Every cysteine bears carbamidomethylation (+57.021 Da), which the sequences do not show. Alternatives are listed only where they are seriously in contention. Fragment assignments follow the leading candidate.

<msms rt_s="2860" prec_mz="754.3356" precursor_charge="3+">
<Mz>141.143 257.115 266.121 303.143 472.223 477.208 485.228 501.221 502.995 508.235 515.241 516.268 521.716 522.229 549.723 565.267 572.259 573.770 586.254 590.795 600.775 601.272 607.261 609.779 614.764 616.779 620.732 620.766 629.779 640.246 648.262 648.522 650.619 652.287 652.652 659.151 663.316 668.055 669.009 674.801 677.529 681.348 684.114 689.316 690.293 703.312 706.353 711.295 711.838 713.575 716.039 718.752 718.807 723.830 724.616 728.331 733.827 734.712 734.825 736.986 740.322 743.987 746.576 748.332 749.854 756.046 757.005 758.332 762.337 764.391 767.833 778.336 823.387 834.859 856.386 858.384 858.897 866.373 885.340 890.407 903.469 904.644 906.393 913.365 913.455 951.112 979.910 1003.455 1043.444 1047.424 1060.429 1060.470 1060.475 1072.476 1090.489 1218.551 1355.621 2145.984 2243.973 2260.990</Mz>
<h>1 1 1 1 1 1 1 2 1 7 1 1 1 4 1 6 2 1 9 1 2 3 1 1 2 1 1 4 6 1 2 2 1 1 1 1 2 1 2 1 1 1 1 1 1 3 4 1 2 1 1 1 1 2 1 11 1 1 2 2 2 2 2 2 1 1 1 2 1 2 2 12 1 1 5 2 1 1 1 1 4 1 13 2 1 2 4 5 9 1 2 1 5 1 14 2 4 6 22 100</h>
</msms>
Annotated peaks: [(522.23, "b8 2+"), (565.27, "y5"), (586.25, "b9 2+"), (600.78, "y10-H2O 2+"), (601.27, "y10-NH3 2+"), (609.78, "y10 2+"), (620.77, "b10-H2O 2+"), (629.78, "b10 2+"), (663.32, "b5"), (703.31, "b11 2+"), (728.33, "y6"), (733.83, "y12-NH3 2+"), (748.33, "p-H2O 3+"), (758.33, "b12-H2O 2+"), (778.34, "b6"), (856.39, "y7"), (906.39, "b7"), (1003.46, "y8"), (1043.44, "b8"), (1072.48, "y9-H2O"), (1090.49, "y9"), (1218.55, "y10"), (1355.62, "y11"), (2145.98, "y17"), (2260.99, "p")]
Peptide matches: {"DIYRDDQHQSFQYGFGER": "99%"}
Elemental formula: C99H137N29O33
Neutral mass: 2259.985 Da
Stretches of unproven order: I2-D5, G14-R18

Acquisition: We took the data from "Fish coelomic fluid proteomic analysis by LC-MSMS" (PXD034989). Protein cleavage by trypsin. The experiment used timsTOF Pro as its mass spectrometer.